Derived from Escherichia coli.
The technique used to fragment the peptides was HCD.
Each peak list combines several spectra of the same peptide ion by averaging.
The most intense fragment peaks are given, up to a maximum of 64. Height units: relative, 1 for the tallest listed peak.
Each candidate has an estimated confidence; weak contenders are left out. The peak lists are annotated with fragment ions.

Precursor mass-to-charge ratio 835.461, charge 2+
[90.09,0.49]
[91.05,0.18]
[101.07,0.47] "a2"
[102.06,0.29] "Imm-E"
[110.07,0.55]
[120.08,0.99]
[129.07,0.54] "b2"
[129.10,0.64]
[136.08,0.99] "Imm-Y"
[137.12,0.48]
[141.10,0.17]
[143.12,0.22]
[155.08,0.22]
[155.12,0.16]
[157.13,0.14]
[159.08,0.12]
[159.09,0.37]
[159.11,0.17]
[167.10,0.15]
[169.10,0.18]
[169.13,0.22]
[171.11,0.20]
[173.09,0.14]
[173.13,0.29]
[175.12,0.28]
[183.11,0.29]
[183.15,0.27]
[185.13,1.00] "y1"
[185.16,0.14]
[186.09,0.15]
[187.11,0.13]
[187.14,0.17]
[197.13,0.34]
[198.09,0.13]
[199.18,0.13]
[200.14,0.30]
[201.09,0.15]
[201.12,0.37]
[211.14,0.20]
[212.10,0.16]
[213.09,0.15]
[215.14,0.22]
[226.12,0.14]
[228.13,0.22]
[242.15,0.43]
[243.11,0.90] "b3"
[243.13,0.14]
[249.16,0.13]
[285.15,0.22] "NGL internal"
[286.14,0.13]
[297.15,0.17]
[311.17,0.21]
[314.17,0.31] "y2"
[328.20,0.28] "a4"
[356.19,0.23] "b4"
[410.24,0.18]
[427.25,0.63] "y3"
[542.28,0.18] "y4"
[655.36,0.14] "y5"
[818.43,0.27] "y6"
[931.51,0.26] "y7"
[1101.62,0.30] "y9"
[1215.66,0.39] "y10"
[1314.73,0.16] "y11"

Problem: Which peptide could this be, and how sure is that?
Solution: GANLVNGLLYIDLER(+10.01) 99%

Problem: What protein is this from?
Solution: Small heat shock protein IbpA (ibpA, P0C054), residues 109 to 123.